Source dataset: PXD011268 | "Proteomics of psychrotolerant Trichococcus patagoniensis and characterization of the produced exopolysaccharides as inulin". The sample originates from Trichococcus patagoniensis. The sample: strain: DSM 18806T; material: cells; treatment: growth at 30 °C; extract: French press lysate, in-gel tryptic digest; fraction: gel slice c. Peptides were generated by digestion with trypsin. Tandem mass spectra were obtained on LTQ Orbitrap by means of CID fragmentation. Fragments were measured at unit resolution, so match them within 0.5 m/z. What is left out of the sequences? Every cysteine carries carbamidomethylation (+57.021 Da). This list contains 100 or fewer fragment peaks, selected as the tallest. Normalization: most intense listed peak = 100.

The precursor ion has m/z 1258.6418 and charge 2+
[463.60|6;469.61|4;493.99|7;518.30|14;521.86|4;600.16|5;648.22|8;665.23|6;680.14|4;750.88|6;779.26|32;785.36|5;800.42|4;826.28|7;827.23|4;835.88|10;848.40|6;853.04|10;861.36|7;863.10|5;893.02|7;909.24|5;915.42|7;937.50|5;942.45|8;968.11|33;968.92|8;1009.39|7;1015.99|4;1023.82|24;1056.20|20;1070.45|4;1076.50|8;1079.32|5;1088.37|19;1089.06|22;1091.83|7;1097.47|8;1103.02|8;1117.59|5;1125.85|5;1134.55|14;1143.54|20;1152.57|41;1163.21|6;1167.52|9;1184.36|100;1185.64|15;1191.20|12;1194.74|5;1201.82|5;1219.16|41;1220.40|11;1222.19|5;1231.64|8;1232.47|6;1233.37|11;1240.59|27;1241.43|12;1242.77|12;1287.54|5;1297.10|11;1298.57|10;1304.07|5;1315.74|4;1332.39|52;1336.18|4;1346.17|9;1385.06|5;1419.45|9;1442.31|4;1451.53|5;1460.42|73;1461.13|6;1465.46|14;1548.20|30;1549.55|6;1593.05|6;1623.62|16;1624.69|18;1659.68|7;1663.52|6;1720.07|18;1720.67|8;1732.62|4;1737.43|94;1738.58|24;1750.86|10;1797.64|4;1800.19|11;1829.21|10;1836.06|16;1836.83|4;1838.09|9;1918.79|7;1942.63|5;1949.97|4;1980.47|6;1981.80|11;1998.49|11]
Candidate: LVQEPLVNYYLSEDSTFSNVAK
Match confidence: firm
Next best: none
Mods: none | Chemical formula: C114H174N26O38 | Precursor mass error: +8.3 ppm | Backbone bonds with an ion: 15 of 21 | Protein match: Glycosyltransferase involved in cell wall biosynthesis (C8U37_10238, A0A2T5IQ25) | Position in protein: 197-218 | Organism: Trichococcus patagoniensis | Neutral mass: 2515.269 Da | Stretches of unproven order: P5-L6, S15-T16, S18-K22
Fragment matches: y5 = 518.30 | y6 = 665.23 | b6 = 680.14 | b7 = 779.26 | y8 = 853.04 | y9 = 968.11 | y9 isotope = 968.92 | y18^2 = 1023.82 | b9 = 1056.20 | y19^2 = 1088.37 | y20^2 = 1152.57 | y11 = 1184.36 | a10 = 1191.20 | y21^2 = 1201.82 | b10 = 1219.16 | b11 = 1332.39 | b12 = 1419.45 | y13-H2O = 1442.31 | y13 = 1460.42 | y14 = 1623.62 | y14 isotope = 1624.69 | b14 = 1663.52 | b15-H2O = 1732.62 | y15 = 1737.43 | y15 isotope = 1738.58 | b17-NH3 = 1981.80 | b17 = 1998.49